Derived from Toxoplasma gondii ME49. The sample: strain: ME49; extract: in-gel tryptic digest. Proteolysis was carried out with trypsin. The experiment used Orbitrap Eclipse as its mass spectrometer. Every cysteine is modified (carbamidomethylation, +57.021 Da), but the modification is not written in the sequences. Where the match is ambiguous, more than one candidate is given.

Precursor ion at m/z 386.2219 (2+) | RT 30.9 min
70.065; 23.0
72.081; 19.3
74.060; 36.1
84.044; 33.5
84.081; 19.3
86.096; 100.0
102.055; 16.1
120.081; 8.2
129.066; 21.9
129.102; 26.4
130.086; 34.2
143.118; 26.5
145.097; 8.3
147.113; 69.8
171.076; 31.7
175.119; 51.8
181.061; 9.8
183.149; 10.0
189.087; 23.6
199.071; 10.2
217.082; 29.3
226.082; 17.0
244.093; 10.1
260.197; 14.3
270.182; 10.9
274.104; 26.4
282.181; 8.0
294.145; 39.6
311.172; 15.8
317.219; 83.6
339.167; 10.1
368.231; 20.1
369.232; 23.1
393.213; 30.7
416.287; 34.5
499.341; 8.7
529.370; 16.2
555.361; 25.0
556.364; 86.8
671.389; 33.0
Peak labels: 175.119 -> y1 +R, 555.361 -> y5, 217.082 -> b2 +TD, 274.104 -> b3 +G, 368.231 -> y3-NH3, 199.071 -> b2-H2O, 74.060 -> a1, 189.087 -> a2, 70.065 -> imm P, 86.096 -> imm L/I
Likeliest peptide: TDGLPLR
Confidence in the match: 0.80
Next best: -
Precursor neutral mass: 770.429 Da